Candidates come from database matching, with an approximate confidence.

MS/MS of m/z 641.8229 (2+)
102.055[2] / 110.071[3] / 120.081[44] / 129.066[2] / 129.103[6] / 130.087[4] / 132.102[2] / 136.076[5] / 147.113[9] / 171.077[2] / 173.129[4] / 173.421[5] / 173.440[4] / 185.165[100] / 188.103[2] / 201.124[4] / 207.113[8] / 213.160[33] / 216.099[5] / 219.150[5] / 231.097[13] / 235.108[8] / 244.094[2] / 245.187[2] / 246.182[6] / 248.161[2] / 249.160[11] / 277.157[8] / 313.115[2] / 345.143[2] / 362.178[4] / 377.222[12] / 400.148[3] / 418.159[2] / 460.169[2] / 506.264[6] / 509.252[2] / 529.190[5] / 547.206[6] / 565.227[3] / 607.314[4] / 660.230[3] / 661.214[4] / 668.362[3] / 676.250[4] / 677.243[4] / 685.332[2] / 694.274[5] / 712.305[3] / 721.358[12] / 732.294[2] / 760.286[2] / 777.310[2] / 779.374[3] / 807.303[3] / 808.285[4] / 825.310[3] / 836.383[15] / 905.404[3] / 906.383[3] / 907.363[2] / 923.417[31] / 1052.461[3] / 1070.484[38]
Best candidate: LVFSDNTEMVK
Match probability: 99%
Formula: C56H91N13O19S; Calculated monoisotopic mass: 1281.6275 Da; Precursor error: +2.9 ppm; Share of listed intensity explained: 73%; Bonds covered: 9 of 10; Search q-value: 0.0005; Termini: one end was not made by the enzyme; Order taken from the database: L1-V2
Assignments:
147.113,y_1+
246.182,y_2+
377.222,y_3+
506.264,y_4+
607.314,y_5+
721.358,y_6+
836.383,y_7+
923.417,y_8+
1070.484,y_9+
213.160,b_2+
129.103,y_1-H2O+
130.087,y_1-NH3+
905.404,y_8-H2O+
906.383,y_8-NH3+
185.165,a_2+
188.103,int NT-CO
207.113,int FS-CO
216.099,int NT
231.097,int TE
235.108,int FS
345.143,int NTE
418.159,int SDNT
460.169,int DNTE
102.055,imm. E
120.081,imm. F

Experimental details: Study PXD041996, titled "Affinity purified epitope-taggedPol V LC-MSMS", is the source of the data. This one is from Arabidopsis thaliana. Sample conditions: strain: T87 cell line; material: cultured cells; genotype: stably expressing 3xFLAG-10xHis-NRPE1 and GFP; extract: anti-FLAG affinity purified Pol V complex; medium: JPL3 medium. Protease for the digest: trypsin. Acquisition: HCD on Q Exactive.